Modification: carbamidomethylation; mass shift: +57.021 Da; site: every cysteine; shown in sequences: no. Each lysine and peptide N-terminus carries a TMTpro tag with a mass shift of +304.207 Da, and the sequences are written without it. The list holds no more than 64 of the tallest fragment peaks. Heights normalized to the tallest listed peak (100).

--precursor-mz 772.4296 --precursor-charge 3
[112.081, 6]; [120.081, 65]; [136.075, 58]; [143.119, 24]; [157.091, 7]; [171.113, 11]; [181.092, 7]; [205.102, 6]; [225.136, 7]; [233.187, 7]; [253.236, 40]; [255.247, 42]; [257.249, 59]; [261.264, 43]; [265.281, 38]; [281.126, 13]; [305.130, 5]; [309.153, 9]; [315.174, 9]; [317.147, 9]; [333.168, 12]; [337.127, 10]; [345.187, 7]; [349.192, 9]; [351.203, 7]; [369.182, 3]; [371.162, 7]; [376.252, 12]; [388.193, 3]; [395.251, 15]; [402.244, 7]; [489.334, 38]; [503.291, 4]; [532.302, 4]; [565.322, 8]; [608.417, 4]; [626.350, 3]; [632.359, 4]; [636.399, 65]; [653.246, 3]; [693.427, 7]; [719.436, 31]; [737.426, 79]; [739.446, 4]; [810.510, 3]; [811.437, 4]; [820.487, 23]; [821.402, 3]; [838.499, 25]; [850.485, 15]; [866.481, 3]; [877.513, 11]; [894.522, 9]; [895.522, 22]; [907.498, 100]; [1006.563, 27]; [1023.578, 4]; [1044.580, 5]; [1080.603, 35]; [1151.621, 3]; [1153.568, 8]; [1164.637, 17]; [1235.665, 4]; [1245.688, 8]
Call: AIFTTGQGASAVGLTAYVQR
Confidence in the match: 99%
Mods: only the fixed ones
Formula: C97[13C]7H168N26[15N]2O31
Precursor error: +2.8 ppm
Matched intensity: 53%
Backbone bonds with an ion: 12 of 19
Measured neutral mass: 2314.267 Da
Peaks accounted for:
907.498 → y8
636.399 → b3
120.081 → immonium F
136.075 → immonium Y
489.334 → b2
1080.603 → b8
719.436 → b4-H2O
1006.563 → y9
838.499 → b5
143.119 → internal AV-CO
820.487 → b5-H2O
895.522 → b6
1164.637 → y11
850.485 → y7
376.252 → b1
877.513 → b6-H2O
171.113 → internal AV
402.244 → y3
1023.578 → b7
608.417 → a3
1235.665 → y12
1151.621 → b9

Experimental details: The origin of the sample is Cricetulus griseus. Sample details: run type: fraction series; strain: CHO-K1 GS; material: cells; extract: tryptic peptides, high pH reversed-phase fraction; fraction: fraction 4. The proteins were cleaved with trypsin. Data acquired on timsTOF Pro.